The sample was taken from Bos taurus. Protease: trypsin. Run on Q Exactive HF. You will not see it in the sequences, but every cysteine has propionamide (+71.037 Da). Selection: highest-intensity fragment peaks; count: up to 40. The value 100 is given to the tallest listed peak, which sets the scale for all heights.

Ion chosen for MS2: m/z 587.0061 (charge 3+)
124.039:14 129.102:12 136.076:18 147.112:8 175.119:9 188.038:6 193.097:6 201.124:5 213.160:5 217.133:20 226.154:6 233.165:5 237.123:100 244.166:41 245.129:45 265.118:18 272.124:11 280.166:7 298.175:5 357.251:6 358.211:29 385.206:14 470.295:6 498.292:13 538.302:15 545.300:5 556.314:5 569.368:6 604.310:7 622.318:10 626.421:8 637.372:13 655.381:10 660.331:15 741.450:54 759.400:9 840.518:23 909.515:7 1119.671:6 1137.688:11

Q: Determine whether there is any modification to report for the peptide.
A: No modifications to list.

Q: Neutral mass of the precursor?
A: That works out to 1757.996 Da: (m/z − 1.00728) × 3.

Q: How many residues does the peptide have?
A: Length: 16 residues.

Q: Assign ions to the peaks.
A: y1+ +K 147.112, y2+ +P 244.166, y3+ +L 357.251, y6+ +GVL 626.421, y7+ +D 741.450, y8+ +V 840.518, y9++ +V 470.295, y11+ +PT 1137.688, b2+ +TY 265.118, b5+ +PFL 622.318, y1-H2O+ 129.102, y2-H2O+ 226.154, y11-H2O+ 1119.671, b5-H2O+ 604.310, a2+ 237.123, internal TV 201.124, internal VL 213.160, internal PF-CO 217.133, internal PF 245.129, internal VDG 272.124, internal PTV-H2O 280.166, internal PTV 298.175, internal PFL 358.211, internal DGVL 385.206, internal PFLPT 556.314, internal PFLPTV 655.381, imm. Y 136.076

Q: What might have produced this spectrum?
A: TYPFLPTVVDGVLLPK [99%]

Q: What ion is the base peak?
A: mz=237.123; ion=a2+; description=the first 2 residues (TY), charge 1+, minus CO

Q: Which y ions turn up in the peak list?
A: y1, y2, y3, y6, y7, y8, y9 and y11.

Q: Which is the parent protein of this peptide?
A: Carboxylic ester hydrolase (BREH1, F6RL89), residues 315 to 330 (not unique: other genes encoding it, 1).